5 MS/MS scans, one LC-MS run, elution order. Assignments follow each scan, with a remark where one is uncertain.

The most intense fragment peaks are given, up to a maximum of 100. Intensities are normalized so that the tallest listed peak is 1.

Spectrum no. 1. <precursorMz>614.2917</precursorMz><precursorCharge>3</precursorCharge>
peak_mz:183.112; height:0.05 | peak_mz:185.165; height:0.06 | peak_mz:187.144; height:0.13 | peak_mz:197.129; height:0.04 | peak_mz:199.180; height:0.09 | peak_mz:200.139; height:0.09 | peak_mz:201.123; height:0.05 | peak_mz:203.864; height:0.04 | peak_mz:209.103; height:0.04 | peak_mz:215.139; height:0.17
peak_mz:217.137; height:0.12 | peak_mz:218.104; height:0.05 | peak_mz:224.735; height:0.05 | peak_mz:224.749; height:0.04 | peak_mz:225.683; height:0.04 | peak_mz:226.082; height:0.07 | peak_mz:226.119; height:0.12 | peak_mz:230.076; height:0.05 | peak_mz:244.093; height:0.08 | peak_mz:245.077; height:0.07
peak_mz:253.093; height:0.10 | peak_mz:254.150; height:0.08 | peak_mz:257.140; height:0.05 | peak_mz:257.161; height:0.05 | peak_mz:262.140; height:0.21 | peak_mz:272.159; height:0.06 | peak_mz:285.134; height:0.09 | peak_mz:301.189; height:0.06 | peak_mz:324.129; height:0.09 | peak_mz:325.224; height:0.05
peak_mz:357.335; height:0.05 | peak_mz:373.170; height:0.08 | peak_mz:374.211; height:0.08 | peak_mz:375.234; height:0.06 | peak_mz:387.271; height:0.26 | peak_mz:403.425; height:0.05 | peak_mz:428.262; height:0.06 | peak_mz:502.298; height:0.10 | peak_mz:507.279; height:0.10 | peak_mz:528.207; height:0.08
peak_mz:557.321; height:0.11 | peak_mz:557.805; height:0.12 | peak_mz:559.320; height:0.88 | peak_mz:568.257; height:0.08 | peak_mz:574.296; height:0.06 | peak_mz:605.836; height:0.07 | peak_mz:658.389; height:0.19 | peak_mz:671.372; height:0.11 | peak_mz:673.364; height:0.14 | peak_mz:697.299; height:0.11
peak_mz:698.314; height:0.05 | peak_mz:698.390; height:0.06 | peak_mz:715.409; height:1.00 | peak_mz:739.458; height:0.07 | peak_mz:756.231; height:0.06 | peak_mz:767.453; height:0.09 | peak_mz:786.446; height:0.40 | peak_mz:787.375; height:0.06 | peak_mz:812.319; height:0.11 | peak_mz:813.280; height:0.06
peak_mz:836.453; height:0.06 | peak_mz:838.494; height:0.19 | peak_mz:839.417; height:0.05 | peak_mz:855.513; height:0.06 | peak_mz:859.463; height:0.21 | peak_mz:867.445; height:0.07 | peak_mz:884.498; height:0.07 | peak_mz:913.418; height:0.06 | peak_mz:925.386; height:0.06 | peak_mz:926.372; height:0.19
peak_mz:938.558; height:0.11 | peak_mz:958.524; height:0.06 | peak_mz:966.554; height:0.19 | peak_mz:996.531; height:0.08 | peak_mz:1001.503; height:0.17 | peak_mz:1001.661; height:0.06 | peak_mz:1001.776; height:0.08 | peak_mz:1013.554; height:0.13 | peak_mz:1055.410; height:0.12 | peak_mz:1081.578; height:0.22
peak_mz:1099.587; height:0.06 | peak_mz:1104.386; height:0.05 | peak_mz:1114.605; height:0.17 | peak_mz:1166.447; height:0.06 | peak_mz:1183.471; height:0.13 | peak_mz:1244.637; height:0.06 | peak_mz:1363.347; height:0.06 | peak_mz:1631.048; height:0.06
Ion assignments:
217.137: a2
257.161: y2-NH3
324.129: int(AHD)
387.271: y3
502.298: y4
528.207: b9²⁺
559.320: y5
568.257: b5
658.389: y6
697.299: b6
698.390: y7-NH3
715.409: y7
786.446: y8
812.319: b7
926.372: b8
1055.410: b9
1166.447: b11-NH3
1183.471: b11
Best candidate: LMAHDEN(+0.98)NEAGVGDLVR
Posterior probability: 0.80
Other possibilities: LMAHDENN(+0.98)EAGVGDLVR, probability 0.10
Too few site-determining ions to place the modification firmly.
Measured neutral mass: 1839.853 Da

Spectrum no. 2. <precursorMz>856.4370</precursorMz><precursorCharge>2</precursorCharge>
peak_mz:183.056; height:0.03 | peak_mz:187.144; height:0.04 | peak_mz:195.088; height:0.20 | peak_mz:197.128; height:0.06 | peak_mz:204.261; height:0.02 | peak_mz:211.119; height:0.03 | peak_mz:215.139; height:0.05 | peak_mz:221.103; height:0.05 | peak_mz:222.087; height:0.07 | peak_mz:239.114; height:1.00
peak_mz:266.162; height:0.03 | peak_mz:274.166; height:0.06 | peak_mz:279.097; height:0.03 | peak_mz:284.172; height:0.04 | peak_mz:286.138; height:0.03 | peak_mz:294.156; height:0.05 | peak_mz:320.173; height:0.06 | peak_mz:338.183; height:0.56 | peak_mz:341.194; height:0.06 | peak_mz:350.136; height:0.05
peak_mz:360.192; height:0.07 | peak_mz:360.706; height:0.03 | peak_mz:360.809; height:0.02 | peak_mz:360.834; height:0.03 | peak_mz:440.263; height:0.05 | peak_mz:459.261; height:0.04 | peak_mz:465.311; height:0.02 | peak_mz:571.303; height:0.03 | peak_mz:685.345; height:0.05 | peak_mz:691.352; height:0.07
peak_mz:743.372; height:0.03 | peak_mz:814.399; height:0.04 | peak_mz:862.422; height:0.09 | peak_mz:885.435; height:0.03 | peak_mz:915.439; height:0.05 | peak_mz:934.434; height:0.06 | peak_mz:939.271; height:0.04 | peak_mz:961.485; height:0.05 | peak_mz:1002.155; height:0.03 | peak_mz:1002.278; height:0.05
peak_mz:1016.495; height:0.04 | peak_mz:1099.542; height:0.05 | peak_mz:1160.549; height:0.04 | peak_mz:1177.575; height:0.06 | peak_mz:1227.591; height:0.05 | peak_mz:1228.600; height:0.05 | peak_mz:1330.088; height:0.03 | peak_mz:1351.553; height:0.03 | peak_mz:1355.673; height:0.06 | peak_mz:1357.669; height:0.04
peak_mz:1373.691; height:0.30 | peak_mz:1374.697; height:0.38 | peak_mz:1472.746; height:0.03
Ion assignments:
195.088: int(GH)
197.128: int(VP)
211.119: a2
221.103: b2-H2O
239.114: b2
266.162: y2-H2O
284.172: y2
294.156: int(VGH)
320.173: b3-H2O
338.183: b3
341.194: y3
360.192: int(PVY)
440.263: y4
459.261: int(VPVY)
571.303: y5
685.345: y6
915.439: y8
1160.549: y10-NH3
1177.575: y10
1355.673: y12-H2O
1373.691: y12
1374.697: y12 isotope
Best candidate: THVPVYVTENMVGHK isolated at M+1
Posterior probability: 0.99
Modified residues: none; Measured neutral mass: 1710.859 Da (M+1 peak)

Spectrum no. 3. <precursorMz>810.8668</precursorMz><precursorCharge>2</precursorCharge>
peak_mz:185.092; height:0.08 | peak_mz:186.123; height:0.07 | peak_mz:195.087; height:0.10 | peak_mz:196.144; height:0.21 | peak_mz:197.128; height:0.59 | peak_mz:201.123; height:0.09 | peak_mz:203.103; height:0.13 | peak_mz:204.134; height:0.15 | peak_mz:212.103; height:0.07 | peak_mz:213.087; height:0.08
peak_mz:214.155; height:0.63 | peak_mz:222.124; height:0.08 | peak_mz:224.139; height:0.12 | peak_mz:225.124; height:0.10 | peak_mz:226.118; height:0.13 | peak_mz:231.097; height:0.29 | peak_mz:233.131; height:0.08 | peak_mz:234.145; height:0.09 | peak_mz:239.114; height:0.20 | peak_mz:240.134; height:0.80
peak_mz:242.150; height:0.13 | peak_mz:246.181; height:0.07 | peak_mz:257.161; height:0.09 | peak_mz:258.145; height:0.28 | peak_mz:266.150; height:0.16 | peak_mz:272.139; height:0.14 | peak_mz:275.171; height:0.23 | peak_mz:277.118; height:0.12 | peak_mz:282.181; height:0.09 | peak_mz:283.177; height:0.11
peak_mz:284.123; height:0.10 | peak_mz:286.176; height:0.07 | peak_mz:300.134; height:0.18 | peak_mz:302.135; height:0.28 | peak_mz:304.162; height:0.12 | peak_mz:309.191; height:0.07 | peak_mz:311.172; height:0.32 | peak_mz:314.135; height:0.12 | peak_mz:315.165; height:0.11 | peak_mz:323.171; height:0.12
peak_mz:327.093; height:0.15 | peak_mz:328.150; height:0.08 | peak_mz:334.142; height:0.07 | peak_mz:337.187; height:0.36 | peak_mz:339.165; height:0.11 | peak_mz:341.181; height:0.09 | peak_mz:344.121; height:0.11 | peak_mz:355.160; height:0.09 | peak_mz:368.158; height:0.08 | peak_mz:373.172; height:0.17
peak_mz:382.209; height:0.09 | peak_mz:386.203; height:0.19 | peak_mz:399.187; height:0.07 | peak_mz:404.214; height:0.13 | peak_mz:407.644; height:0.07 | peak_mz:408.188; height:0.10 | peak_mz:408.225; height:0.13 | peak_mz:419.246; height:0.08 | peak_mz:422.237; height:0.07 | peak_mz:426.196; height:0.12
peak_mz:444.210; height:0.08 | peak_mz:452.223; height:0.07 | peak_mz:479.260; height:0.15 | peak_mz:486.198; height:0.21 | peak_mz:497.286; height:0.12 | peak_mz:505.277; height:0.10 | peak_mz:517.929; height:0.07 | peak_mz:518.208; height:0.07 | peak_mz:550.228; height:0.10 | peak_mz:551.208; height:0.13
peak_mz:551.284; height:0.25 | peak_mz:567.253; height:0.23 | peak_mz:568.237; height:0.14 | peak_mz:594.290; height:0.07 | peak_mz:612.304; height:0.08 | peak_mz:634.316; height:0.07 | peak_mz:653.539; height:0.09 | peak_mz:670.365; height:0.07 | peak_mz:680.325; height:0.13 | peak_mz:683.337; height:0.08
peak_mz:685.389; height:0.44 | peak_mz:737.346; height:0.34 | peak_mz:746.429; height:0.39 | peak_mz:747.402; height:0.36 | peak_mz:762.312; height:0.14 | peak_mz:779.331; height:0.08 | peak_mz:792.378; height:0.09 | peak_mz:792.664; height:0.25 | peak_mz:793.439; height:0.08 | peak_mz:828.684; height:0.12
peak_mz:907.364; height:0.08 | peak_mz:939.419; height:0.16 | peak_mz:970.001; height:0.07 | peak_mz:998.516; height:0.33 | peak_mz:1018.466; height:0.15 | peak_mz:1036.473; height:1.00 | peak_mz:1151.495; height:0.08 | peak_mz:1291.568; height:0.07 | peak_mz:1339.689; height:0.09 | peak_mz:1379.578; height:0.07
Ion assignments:
214.155: a2
224.139: b2-H2O
225.124: b2-NH3
242.150: b2
257.161: y2-H2O
258.145: y2-NH3
275.171: y2
334.142: int(GEF)
339.165: b3-NH3
344.121: int(NND)
386.203: y3-H2O
404.214: y3
452.223: b4-H2O
486.198: int(PW(+15.99)GE)
551.284: y4
567.253: b5-H2O
568.237: b5-NH3
680.325: y5
737.346: y6
762.312: int(PW(+15.99)GEFE)
939.419: y7
1018.466: y8-H2O
1036.473: y8
1151.495: y9
1379.578: y11
Best candidate: QINNDPW(+15.99)GEFEQK
Posterior probability: 0.75
Other possibilities: something unlisted, probability 0.25
Measured neutral mass: 1619.719 Da

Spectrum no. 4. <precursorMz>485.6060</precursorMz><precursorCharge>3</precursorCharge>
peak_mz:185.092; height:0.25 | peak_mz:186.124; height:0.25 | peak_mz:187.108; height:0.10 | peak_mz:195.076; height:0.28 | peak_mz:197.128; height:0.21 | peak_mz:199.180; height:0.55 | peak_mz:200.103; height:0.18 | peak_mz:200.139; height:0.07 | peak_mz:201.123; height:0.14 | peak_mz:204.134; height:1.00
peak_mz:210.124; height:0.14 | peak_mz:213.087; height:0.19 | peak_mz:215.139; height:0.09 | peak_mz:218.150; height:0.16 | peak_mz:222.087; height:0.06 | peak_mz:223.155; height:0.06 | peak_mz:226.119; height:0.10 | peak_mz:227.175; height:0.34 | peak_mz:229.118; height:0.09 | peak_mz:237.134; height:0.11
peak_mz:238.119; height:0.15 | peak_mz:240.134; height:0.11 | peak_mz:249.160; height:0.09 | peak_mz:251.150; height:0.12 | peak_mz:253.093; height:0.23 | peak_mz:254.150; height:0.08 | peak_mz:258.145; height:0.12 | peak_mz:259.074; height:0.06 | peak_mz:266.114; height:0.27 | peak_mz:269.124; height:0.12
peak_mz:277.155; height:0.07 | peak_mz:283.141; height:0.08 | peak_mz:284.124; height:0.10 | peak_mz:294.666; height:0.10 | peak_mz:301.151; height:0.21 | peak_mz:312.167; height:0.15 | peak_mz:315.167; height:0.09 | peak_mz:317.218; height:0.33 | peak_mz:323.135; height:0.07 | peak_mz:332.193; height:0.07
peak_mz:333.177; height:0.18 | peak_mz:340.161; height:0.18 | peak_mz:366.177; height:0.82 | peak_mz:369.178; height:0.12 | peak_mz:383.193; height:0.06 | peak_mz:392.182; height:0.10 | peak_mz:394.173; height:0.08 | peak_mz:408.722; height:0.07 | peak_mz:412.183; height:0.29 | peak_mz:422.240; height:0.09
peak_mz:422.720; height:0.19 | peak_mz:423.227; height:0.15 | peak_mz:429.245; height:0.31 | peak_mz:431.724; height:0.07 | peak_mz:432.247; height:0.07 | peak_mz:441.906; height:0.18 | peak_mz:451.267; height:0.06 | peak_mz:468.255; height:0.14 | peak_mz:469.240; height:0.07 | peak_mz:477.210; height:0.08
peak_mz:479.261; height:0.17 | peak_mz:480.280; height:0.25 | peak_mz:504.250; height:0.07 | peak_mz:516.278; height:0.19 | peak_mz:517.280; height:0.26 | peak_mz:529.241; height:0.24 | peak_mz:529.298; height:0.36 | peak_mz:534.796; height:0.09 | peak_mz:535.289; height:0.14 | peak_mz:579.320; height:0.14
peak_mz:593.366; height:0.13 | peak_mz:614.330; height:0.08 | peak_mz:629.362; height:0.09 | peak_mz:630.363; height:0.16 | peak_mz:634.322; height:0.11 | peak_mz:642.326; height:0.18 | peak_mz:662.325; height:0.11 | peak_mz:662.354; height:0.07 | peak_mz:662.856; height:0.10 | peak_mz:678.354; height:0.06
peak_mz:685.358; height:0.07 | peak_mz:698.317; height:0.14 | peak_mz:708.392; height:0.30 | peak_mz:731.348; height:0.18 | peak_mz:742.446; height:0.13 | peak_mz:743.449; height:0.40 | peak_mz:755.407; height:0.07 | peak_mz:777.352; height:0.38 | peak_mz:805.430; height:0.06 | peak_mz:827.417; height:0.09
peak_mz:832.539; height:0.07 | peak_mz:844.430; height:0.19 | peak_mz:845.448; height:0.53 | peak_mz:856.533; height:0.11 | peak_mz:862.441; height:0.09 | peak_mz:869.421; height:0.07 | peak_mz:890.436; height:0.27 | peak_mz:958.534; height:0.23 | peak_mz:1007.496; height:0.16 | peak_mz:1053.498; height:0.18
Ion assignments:
186.124: y2-H2O
187.108: y2-NH3
197.128: b2-H2O
204.134: y2
215.139: b2
283.141: int(T(-18.01)AQ)
317.218: y3
366.177: int(IHD)
392.182: int(DIY)
422.720: b8-H2O²⁺
423.227: y7²⁺
431.724: b8²⁺
479.261: b5-H2O
480.280: y4
529.241: int(HDIY)
534.796: y9-H2O²⁺
535.289: y9-NH3²⁺
579.320: y10²⁺
593.366: y5
662.354: y12-H2O²⁺
662.856: y12-H2O²⁺ isotope
708.392: y6
844.430: b8-H2O
845.448: y7
862.441: b8
958.534: y8
Best candidate: LTT(-18.01)AQIHDIYLGK
Posterior probability: 0.70
Other possibilities: LT(-18.01)TAQIHDIYLGK, probability 0.20
Too few site-determining ions to place the modification firmly.
Measured neutral mass: 1453.796 Da

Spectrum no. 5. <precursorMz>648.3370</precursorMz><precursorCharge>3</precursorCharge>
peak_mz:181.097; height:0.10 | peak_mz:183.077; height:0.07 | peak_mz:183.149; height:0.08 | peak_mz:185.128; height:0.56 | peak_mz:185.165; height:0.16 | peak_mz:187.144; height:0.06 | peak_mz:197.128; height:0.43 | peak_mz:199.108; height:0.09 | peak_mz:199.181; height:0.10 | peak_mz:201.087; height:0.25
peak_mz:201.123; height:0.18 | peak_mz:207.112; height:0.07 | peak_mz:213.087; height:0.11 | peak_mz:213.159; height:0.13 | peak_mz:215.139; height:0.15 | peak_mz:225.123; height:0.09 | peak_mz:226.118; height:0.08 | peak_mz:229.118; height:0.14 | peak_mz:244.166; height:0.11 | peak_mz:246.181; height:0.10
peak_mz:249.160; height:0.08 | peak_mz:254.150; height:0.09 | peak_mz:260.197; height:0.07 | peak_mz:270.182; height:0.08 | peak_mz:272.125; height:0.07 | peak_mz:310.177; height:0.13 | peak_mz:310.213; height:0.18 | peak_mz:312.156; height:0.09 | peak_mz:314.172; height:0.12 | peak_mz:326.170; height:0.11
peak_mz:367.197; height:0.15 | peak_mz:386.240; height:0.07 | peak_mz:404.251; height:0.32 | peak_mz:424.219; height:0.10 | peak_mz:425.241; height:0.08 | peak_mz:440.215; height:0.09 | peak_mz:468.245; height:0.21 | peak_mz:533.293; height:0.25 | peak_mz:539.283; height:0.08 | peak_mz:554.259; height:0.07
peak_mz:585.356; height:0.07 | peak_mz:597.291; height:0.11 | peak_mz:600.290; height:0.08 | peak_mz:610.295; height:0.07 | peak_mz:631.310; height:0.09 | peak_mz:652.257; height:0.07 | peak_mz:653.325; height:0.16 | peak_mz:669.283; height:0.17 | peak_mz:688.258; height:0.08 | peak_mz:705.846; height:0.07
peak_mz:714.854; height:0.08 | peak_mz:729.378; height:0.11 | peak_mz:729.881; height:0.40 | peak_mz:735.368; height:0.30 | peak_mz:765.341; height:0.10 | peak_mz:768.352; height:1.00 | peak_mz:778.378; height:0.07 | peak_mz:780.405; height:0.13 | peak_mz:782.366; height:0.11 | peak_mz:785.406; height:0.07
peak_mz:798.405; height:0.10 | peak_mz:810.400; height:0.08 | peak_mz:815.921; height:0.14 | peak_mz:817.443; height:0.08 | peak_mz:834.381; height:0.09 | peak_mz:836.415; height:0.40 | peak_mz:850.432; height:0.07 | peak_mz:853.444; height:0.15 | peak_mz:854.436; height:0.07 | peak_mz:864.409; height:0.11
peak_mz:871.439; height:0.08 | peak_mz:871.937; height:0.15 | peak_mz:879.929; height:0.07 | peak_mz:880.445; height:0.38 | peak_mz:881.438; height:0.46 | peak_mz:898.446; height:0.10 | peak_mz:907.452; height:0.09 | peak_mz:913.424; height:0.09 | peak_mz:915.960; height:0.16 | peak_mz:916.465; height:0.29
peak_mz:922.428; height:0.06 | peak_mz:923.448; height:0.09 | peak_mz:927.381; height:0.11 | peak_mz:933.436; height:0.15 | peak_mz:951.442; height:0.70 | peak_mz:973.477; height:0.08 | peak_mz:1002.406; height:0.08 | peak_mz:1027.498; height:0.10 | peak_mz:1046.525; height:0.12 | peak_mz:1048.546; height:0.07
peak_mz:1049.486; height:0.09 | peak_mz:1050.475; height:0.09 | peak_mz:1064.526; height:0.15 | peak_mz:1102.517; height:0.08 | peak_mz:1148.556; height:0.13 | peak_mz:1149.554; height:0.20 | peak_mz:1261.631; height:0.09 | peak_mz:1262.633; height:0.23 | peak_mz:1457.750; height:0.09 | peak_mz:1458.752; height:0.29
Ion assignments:
185.128: b2
310.177: y2
314.172: b3
367.197: y3
468.245: y4
597.291: y5
631.310: y11²⁺
729.378: y13²⁺
871.439: y16-NH3²⁺
871.937: y16-NH3²⁺ isotope
880.445: y8-H2O
898.446: y8
1049.486: y9
1148.556: y10
1261.631: y11
1457.750: y13
Best candidate: LAEATPVIVETSIETGYK, carrying a sodium ion in place of a proton (+21.982 Da) at an undetermined site
Posterior probability: 0.90
Measured neutral mass: 1941.989 Da

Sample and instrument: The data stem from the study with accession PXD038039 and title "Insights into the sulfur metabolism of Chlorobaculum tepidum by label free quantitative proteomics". Sample: Chlorobaculum tepidum TLS. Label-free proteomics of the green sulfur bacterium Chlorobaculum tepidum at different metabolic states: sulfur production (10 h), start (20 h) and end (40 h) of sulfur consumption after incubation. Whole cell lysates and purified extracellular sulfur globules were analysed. Recorded for this sample: material: whole cell lysate; time: 20 hours post incubation. The protein sample was treated with trypsin for digestion. The fragmentation method was HCD.